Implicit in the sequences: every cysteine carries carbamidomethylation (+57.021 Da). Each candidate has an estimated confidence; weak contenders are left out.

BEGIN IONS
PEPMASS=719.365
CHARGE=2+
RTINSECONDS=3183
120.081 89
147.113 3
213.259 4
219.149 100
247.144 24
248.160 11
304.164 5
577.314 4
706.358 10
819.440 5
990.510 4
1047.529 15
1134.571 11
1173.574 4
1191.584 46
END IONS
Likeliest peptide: FVGSGGNLEETVTK 0.99
Formula: C62H100N16O23; Calculated mass: 1436.7147 Da; Share of listed intensity explained: 99%; Bond coverage: 9 of 13; Observed mass: 1436.715 Da
Peaks accounted for:
  219.149 a2
  120.081 F immonium
  1191.584 y12
  247.144 b2
  1047.529 y10
  1134.571 y11
  248.160 y2
  706.358 y6
  819.440 y7
  304.164 b3
  1173.574 y12-18
  577.314 y5
  990.510 y9
  147.113 y1

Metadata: Organism of origin: Microbacterium sp. The sample: strain: Viu2A. Enzymatic digestion was performed using trypsin. Which instrument? Q Exactive HF.